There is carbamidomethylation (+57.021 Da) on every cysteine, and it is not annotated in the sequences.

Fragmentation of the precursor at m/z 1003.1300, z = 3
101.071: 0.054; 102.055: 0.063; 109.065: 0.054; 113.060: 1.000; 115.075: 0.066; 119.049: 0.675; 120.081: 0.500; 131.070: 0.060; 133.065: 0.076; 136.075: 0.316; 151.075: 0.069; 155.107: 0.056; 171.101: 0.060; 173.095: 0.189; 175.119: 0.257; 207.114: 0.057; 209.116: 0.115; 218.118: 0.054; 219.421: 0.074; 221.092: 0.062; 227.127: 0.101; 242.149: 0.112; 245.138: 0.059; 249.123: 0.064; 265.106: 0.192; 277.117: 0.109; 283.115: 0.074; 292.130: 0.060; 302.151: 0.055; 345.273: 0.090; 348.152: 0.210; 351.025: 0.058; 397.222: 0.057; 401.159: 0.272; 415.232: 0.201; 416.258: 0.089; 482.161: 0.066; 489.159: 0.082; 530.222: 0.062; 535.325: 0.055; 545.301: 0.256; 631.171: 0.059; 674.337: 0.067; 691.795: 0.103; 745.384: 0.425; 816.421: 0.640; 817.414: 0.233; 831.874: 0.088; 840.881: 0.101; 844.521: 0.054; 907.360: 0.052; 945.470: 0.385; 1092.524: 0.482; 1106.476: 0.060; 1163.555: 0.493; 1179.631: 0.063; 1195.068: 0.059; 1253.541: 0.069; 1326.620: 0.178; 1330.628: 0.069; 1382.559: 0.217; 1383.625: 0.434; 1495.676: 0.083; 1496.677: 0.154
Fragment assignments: 101.071 Q immonium, 102.055 a(1), 120.081 F immonium, 136.075 Y immonium, 173.095 a(2), 175.119 y(1), 221.092 internal GY, 242.149 internal LQ, 249.123 internal FE-CO, 277.117 internal FE, 292.130 internal GYA, 348.152 b(3), 416.258 y(3), 530.222 b(5)-H2O, 545.301 y(4), 674.337 y(5), 691.795 b(12)^2+, 745.384 y(6), 816.421 y(7), 831.874 b(15)-H2O^2+, 840.881 b(15)^2+, 945.470 y(8), 1092.524 y(9), 1106.476 b(10), 1163.555 y(10), 1253.541 b(11), 1326.620 y(11), 1382.559 b(12), 1495.676 b(13), 1496.677 b(13) isotope
Proposed peptide: EAFEAASREDFELQGYAFEAAEEQLR as its M+1 isotope
Conf.: strong
Elemental formula: C132H192N34O47
Calculated monoisotopic mass: 3005.3679 Da
Protein match: Beta-ureidopropionase (UPB1, Q9UBR1)
Position in protein: 42-67
Measured neutral mass: 3006.368 Da (M+1 peak)
Order taken from the database: E1-F3, E4-D10, Q14-G15, Q24-L25

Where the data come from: The sample under study is from Homo sapiens. The peptides result from digestion with trypsin. The peptide ions were fragmented by HCD.